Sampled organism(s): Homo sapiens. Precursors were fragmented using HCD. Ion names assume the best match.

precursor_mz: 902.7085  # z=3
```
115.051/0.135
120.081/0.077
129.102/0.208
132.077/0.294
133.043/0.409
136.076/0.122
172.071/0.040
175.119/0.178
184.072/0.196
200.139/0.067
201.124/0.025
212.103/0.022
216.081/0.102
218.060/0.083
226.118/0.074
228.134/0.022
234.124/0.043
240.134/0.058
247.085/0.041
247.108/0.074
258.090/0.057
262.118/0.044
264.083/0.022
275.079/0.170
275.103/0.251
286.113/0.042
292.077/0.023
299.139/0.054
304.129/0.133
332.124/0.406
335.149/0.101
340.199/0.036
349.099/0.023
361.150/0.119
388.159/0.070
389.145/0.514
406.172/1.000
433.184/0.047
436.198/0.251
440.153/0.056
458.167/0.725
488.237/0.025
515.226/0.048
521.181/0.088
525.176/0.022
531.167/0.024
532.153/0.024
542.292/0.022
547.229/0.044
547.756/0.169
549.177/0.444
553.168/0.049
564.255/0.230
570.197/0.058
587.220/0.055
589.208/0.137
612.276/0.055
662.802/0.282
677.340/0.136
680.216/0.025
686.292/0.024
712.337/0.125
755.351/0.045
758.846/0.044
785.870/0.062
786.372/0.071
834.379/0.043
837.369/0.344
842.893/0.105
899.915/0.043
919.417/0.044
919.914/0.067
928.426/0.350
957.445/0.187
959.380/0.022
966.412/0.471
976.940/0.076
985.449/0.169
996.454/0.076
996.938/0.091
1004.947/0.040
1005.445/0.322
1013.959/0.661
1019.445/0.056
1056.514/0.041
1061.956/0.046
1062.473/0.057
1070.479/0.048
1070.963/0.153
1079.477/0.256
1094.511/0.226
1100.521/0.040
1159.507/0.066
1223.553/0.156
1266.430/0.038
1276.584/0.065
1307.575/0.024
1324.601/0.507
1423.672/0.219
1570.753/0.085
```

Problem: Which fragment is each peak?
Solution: 115.051 is int GG, 120.081 is Imm-F, 133.043 is Imm-C(cam), 136.076 is Imm-Y, 172.071 is int GN, 175.119 is y1, 201.124 is int VT, 218.060 is int GC[Carbamidomethyl], 234.124 is int NF-CO, 247.108 is a2, 262.118 is int NF, 264.083 is int C[Carbamidomethyl]M-CO, 275.079 is int GGC[Carbamidomethyl], 275.103 is b2, 286.113 is int NGN, 292.077 is int C[Carbamidomethyl]M, 304.129 is a3, 332.124 is b3, 335.149 is y2, 349.099 is int GC[Carbamidomethyl]M, 361.150 is a4, 389.145 is b4, 433.184 is int GNNF, 436.198 is y3, 488.237 is int TEKE, 521.181 is a5, 531.167 is b5-H2O, 532.153 is b5-NH3, 547.229 is y4-NH3, 547.756 is y8(2+), 549.177 is b5, 564.255 is y4, 612.276 is y9(2+), 662.802 is y10(2+), 677.340 is y5, 680.216 is b6, 712.337 is y11(2+), 785.870 is y12(2+), 786.372 is y12(2+) 13C, 834.379 is y13-NH3(2+), 837.369 is y6, 842.893 is y13(2+), 899.915 is y14(2+), 919.417 is y15-H2O(2+), 919.914 is y15-NH3(2+), 928.426 is y15(2+), 966.412 is y7, 976.940 is y16-NH3(2+), 985.449 is y16(2+), 1004.947 is y17-H2O(2+), 1005.445 is y17-NH3(2+), 1013.959 is y17(2+), 1070.479 is y18-H2O(2+), 1070.963 is y18-NH3(2+), 1079.477 is y18(2+), 1094.511 is y8, 1223.553 is y9, 1266.430 is b12-NH3, 1307.575 is y10-NH3, 1324.601 is y10, 1423.672 is y11

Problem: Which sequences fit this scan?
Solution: [Gln->pyro-Glu]-QYGGC[Carbamidomethyl]MGNGNNFVTEKEC[Carbamidomethyl]LQTC[Carbamidomethyl]R
Assignment confidence: firm
Alternative assignments: none

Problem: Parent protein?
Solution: Protein AMBP (AMBP, P02760), residues 260 to 282.

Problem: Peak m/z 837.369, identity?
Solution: The ion at m/z 837.369 is y6, corresponding to the last 6 residues (CLQTCR), charge 1+.